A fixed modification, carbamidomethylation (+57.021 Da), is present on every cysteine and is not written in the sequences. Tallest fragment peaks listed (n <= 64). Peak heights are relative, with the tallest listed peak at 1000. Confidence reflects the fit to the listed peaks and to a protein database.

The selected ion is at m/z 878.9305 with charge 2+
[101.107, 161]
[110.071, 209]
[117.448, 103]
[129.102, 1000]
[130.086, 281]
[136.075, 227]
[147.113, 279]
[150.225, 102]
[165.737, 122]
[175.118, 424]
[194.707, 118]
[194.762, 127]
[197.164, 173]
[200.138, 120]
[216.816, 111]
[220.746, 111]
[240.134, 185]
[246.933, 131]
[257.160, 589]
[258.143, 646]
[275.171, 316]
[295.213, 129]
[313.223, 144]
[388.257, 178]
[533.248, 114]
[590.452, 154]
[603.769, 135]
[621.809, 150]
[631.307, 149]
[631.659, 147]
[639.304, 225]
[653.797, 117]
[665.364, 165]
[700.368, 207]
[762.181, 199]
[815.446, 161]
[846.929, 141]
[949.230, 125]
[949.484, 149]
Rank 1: KALSNM[Oxidation]M[Oxidation]HFGGYIQK - 0.99
Measured neutral mass: 1755.846 Da | Order taken from the database: K1-A2, S4-M7, H8-F9
Fragment matches: a1 101.107, immonium H 110.071, y1-H2O 129.102, y1-NH3 130.086, immonium Y 136.075, y1 147.113, b2 200.138, y2-H2O 257.160, y2-NH3 258.143, y2 275.171, b3-H2O 295.213, b3 313.223, y3 388.257, b11²⁺ 603.769, y6 665.364, prec-CH4SO²⁺ 846.929, y8 949.484

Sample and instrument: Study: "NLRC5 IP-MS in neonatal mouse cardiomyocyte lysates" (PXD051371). In terms of species, the sample is from Mus musculus. Enzyme used for proteolysis: trypsin. Acquisition: HCD on Q Exactive HF.